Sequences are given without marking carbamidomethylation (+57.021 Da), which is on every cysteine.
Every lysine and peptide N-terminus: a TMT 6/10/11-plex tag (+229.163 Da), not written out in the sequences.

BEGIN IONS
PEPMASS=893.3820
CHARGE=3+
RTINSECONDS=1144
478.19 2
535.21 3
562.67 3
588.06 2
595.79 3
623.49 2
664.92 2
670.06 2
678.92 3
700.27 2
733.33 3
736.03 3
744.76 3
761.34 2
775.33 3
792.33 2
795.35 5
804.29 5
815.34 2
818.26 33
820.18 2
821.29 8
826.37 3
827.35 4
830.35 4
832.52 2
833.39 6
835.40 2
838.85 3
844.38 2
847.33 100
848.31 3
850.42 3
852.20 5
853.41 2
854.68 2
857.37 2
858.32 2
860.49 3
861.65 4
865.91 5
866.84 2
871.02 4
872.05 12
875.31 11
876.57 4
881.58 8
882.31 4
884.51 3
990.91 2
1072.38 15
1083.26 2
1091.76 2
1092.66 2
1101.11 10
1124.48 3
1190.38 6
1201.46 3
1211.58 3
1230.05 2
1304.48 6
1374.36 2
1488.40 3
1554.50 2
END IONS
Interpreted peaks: y7 at 478.19 | y8 at 535.21 | y15 at 1190.38 | y15++ at 595.79 | y16 at 1304.48 | y18 at 1554.50 | b6 at 795.35 | b7 at 852.20 | b12 at 1211.58 | b14++ at 744.76 | b20++ at 990.91 | b21++ at 1072.38 | b22++ at 1101.11 | b25++ at 1201.46
Sequences that fit: {"SGGNSYGSGGASYNPGSHGGYGGGSGGGS": 0.90}
Calculated mass: 2677.1228 Da; Mass error: +0.5 ppm; Explained intensity: 18%; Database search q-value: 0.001; Termini: one end was not made by the enzyme

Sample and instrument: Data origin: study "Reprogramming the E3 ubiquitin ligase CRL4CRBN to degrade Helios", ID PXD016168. Biological source: Homo sapiens. Conditions of this sample: run type: fraction series; strain: Jurkat; material: cells; health: T-cell acute lymphoblastic leukemia cell line; time: 4 hours; tmt channels: vehicle (DMSO) x3, ALV1 1 µM, ALV2 1 µM; fraction: 5. Proteins were proteolysed with trypsin. Fragmentation was carried out by CID, with Orbitrap Fusion Lumos as the instrument. Fragments were measured at unit resolution, so match them within 0.5 m/z.